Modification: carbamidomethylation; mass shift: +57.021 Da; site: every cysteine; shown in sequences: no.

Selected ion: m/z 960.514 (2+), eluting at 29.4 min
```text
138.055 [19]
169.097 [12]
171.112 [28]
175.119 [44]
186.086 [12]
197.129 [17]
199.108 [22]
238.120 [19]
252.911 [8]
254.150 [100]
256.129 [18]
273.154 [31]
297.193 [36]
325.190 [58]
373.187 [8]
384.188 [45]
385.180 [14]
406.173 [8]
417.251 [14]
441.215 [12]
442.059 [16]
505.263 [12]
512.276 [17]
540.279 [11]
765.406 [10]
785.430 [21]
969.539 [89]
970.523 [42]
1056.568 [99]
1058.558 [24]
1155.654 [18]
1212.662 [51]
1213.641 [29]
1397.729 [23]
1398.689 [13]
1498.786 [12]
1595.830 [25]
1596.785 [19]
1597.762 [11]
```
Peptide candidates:
1. [+26.0157]-LGGAPTGQGVSPSPSAILER (0.85)
Mods: an acetaldehyde adduct on the N-terminus | Theoretical neutral mass: 1919.0112 Da | Intensity explained: 71% | Backbone bonds with an ion: 11 of 19 | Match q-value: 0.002 | Protein: SRC kinase signaling inhibitor 1 (Srcin1, Q9QWI6) | Position in protein: 420-439 | Taxon: Mus musculus | Observed mass: 1919.013 Da | Order not shown by the fragments: L1-G2, G7-Q8, P12-I17, L18-E19
Fragment matches:
* 169.097 = internal AP
* 171.112 = internal PT-28
* 175.119 = y1
* 186.086 = internal GQ
* 197.129 = b2
* 199.108 = internal PT
* 238.120 = internal PTG-18
* 254.150 = b3
* 256.129 = internal PTG
* 297.193 = a4
* 325.190 = b4
* 384.188 = internal PTGQ
* 417.251 = y3
* 540.279 = internal PTGQGV
* 969.539 = y9
* 1056.568 = y10
* 1155.654 = y11
* 1212.662 = y12
* 1397.729 = y14
* 1498.786 = y15
* 1595.830 = y16

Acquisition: This one is from Mus musculus. enzyme=trypsin. Peptides were fragmented with HCD and the spectra were recorded on LTQ Orbitrap Velos.